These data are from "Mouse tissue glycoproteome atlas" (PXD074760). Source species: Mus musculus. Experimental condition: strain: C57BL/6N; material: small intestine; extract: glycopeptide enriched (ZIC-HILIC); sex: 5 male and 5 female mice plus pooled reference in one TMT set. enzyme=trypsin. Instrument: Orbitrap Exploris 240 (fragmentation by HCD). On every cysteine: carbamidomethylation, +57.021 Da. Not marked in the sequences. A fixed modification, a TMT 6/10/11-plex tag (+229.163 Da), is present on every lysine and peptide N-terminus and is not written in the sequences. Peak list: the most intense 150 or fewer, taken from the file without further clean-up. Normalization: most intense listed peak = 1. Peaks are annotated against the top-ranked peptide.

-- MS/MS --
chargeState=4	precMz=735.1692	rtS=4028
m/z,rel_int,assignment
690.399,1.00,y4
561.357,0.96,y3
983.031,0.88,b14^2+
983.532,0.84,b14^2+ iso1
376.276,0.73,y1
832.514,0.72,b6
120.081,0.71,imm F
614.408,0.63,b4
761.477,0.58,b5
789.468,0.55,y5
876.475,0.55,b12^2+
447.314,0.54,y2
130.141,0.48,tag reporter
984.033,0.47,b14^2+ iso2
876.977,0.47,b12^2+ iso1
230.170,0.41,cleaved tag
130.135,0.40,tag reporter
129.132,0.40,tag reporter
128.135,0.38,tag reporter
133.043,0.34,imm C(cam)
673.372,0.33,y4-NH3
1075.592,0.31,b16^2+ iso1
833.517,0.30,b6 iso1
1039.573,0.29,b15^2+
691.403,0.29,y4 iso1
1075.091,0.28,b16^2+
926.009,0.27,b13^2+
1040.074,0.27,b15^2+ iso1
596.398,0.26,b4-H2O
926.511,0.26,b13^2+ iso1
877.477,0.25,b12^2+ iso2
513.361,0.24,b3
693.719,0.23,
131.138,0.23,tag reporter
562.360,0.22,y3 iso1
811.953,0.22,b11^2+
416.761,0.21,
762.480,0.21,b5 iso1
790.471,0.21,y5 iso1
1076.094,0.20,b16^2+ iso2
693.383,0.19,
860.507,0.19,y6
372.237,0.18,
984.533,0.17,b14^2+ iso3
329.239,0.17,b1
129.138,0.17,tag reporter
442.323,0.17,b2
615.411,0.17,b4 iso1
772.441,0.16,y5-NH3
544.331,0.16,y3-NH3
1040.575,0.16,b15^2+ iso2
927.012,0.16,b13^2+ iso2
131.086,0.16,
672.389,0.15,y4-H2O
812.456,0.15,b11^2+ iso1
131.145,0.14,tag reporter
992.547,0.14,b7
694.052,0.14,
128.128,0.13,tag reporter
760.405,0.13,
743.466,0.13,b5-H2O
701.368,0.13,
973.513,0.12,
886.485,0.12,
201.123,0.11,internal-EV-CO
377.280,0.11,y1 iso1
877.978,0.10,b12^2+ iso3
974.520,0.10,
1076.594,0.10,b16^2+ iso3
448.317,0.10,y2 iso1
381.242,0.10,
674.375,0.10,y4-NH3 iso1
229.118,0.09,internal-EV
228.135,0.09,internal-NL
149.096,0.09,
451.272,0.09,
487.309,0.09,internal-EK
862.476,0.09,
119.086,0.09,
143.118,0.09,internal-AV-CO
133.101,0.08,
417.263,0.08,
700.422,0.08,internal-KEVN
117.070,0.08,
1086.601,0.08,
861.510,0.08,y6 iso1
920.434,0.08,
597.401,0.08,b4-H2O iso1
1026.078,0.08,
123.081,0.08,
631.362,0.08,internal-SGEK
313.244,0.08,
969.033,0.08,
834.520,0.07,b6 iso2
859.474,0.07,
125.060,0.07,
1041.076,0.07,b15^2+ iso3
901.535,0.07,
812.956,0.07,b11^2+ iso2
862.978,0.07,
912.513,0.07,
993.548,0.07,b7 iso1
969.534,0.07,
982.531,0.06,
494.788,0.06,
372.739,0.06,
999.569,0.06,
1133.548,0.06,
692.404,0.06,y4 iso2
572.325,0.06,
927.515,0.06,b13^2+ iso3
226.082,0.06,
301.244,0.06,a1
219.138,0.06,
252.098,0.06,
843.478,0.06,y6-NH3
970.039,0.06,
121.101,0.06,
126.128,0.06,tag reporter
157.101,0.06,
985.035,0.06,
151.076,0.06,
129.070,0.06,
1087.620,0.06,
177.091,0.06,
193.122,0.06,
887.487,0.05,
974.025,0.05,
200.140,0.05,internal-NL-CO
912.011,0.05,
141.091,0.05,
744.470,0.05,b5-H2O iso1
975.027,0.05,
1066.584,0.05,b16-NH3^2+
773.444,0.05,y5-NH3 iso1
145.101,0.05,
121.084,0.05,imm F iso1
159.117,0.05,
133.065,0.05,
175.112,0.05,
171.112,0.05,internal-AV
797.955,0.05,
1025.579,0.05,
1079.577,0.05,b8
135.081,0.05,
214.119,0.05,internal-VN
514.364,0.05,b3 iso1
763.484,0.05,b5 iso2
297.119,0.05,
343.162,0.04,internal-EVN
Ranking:
- VIATFACSGEKEVNLAVENAK 0.99
Mods: only the fixed ones
Cleavages seen: 18 of 20
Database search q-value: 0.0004
Source protein: 4-trimethylaminobutyraldehyde dehydrogenase (Aldh9a1, Q9JLJ2)
Protein positions: 39-59
Neutral mass: 2936.648 Da
Residues the ladder does not order: G9-K11